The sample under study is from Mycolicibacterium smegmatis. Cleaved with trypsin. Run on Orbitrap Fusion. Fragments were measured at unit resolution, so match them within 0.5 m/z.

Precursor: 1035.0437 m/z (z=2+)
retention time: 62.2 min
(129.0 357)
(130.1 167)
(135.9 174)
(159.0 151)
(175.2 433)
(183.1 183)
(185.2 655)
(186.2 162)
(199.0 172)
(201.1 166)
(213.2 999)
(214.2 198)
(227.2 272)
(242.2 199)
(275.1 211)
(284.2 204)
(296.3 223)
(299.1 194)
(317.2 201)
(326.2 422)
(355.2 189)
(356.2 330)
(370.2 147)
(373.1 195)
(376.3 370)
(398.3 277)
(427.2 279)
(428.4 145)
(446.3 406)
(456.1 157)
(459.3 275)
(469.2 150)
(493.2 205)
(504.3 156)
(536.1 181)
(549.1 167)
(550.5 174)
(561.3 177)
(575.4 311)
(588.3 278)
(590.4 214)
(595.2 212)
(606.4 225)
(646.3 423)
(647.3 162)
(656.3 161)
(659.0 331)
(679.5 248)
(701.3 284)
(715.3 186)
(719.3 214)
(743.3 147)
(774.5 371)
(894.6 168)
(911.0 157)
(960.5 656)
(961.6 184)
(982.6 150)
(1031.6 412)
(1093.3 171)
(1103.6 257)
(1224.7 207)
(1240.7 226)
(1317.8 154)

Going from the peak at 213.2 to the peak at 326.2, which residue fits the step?
The gap comes to 113.0. The residue that fits is leucine or isoleucine (L/I), residue mass 113.1.

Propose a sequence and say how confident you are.
LVIAGGGPSGSAAAWQAAQTGAK
Conf.: 99%

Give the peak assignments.
ion	m/z
y3	275.1
y4	376.3
y5	504.3
y6	575.4
y7	646.3
y8	774.5
y9	960.5
y10	1031.6
y14	1317.8
b2	213.2
b3	326.2
b7-H2O	550.5
a2	185.2
immonium W	159.0
y7 isotope	647.3
y9 isotope	961.6

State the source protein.
Geranylgeranyl reductase (MSMEI_0998, I7G7T9), residues 7 to 29.